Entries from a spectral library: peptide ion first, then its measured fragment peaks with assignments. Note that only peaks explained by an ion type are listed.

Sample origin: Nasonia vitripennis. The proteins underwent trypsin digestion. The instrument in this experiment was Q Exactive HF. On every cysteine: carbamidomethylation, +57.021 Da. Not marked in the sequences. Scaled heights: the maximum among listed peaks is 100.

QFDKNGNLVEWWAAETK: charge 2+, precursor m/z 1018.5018
mz: 147.113, int: 19 y1
mz: 159.091, int: 21 W immonium
mz: 248.162, int: 31 y2
mz: 359.191, int: 16 y3-18
mz: 377.201, int: 14 y3
mz: 448.240, int: 33 y4
mz: 519.276, int: 49 y5
mz: 616.275, int: 16 b5-17
mz: 705.354, int: 33 y6
mz: 891.431, int: 26 y7
mz: 954.471, int: 12 y16^2
mz: 1009.493, int: 54 p-18^2
mz: 1009.985, int: 100 p-17^2
mz: 1119.548, int: 27 y9
mz: 1128.521, int: 13 b10-17
mz: 1403.685, int: 21 y12
mz: 1500.707, int: 13 b12-17
mz: 1517.732, int: 30 b12
Match confidence: firm

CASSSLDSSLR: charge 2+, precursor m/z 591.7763
mz: 86.097, int: 70 L/I immonium
mz: 133.043, int: 32 a1
mz: 173.128, int: 47 internal SL-28
mz: 175.119, int: 21 y1
mz: 201.124, int: 10 internal SL
mz: 204.079, int: 85 a2
mz: 232.074, int: 54 b2
mz: 319.106, int: 24 b3
mz: 462.265, int: 27 y4
mz: 577.294, int: 22 y5
mz: 582.770, int: 15 p-18^2
mz: 690.377, int: 20 y6
mz: 777.410, int: 33 y7
mz: 864.441, int: 39 y8
mz: 933.457, int: 5 y9-18
mz: 951.471, int: 100 y9
Match confidence: firm

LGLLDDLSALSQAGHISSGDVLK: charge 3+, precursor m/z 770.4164
mz: 171.112, int: 30 b2
mz: 199.180, int: 27 internal LL-28
mz: 201.123, int: 39 internal LS
mz: 227.175, int: 15 internal LL
mz: 260.196, int: 25 y2
mz: 284.196, int: 100 b3
mz: 344.144, int: 30 internal LDD
mz: 359.264, int: 18 y3
mz: 399.226, int: 14 internal GLLD
mz: 618.346, int: 15 y6
mz: 649.838, int: 28 y13^2
mz: 705.379, int: 48 y7
mz: 741.898, int: 25 y15^2
mz: 742.395, int: 26 y15^2+i
mz: 785.414, int: 70 y16^2
mz: 818.462, int: 28 y8
mz: 841.958, int: 28 y17^2
mz: 899.471, int: 31 y18^2
mz: 955.514, int: 22 y9
mz: 956.984, int: 86 y19^2
mz: 1012.540, int: 49 y10
mz: 1013.532, int: 59 y20^2
mz: 1083.576, int: 39 y11
mz: 1211.624, int: 19 y12
mz: 1298.671, int: 55 y13
mz: 1411.753, int: 20 y14
Match confidence: firm

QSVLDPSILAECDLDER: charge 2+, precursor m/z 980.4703
mz: 175.119, int: 8 y1
mz: 198.087, int: 8 b2-18
mz: 216.098, int: 13 b2
mz: 297.155, int: 18 b3-18
mz: 304.161, int: 23 y2
mz: 315.166, int: 24 b3
mz: 411.217, int: 8 b4-17
mz: 525.266, int: 27 b5-18
mz: 526.256, int: 10 b5-17
mz: 532.273, int: 6 y4
mz: 543.276, int: 9 b5
mz: 709.340, int: 7 y12^2
mz: 807.327, int: 7 y6
mz: 936.364, int: 10 y7
mz: 971.466, int: 8 p-18^2
mz: 971.965, int: 11 p-17^2
mz: 1007.403, int: 21 y8
mz: 1120.495, int: 35 y9
mz: 1417.661, int: 100 y12
mz: 1532.688, int: 24 y13
mz: 1645.782, int: 15 y14
Match confidence: firm

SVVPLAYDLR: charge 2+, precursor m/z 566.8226
mz: 86.097, int: 52 L/I immonium
mz: 136.076, int: 10 Y immonium
mz: 159.113, int: 48 a2
mz: 175.119, int: 13 y1
mz: 183.149, int: 30 internal PL-28
mz: 187.107, int: 90 b2
mz: 197.128, int: 5 internal VP
mz: 211.144, int: 19 internal PL
mz: 282.181, int: 8 internal PLA
mz: 286.176, int: 11 b3
mz: 288.202, int: 52 y2
mz: 424.236, int: 38 y7^2
mz: 560.268, int: 10 internal PLAYD
mz: 637.329, int: 35 y5
mz: 750.414, int: 19 y6
mz: 847.466, int: 100 y7
Match confidence: firm